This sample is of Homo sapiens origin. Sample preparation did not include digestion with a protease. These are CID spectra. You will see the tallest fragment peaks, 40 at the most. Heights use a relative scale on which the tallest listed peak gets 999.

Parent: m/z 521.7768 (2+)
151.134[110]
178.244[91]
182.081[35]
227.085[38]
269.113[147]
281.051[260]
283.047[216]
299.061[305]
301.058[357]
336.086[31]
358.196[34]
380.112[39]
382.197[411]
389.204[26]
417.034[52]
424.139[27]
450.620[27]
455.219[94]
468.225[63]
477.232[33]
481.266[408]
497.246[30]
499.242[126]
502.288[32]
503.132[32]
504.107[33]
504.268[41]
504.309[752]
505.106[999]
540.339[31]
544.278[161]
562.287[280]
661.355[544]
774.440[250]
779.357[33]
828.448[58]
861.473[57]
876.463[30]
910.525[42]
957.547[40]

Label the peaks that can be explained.
182.08: y1 | 269.11: y2 | 382.20: y3 | 481.27: y4 | 544.28: b5-H2O | 562.29: b5 | 661.36: b6 | 774.44: b7 | 828.45: y7 | 861.47: b8

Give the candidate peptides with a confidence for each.
  DVFTVVISY (high, 99%)

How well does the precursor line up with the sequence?
The error is +0.8 ppm relative to the theoretical m/z of 521.7764.

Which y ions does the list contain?
y1, y2, y3, y4 and y7.

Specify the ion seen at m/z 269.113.
m/z 269.113 corresponds to y2, i.e. the last 2 residues (SY), charge 1+.

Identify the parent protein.
NPC intracellular cholesterol transporter 1 (NPC1, O15118), residues 620 to 628.